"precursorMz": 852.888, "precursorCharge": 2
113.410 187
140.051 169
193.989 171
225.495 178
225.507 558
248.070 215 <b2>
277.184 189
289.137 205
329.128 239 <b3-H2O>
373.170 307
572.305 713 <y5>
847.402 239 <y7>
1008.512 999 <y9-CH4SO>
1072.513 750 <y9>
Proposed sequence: C(+57.02)SVNATPQQM(+15.99)PQAEK, probability 0.90
Calculated mass: 1703.7607 Da | Explained intensity: 62% | Bonds covered: 4 of 14 | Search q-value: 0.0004 | Species: Mus musculus | Measured neutral mass: 1703.761 Da | Residues whose order the peaks leave open: C1-S2, V3-T6, P7-Q8, Q9-M10, P11-K15

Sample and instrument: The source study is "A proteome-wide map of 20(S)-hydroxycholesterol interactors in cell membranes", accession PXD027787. organism=Mus musculus. The sample: strain: NIH3T3; material: cell lysate; extract: biotinylated 20(S)-hydroxycholesterol probe pulldown. Cleaved with trypsin. Note that fragmentation was by HCD.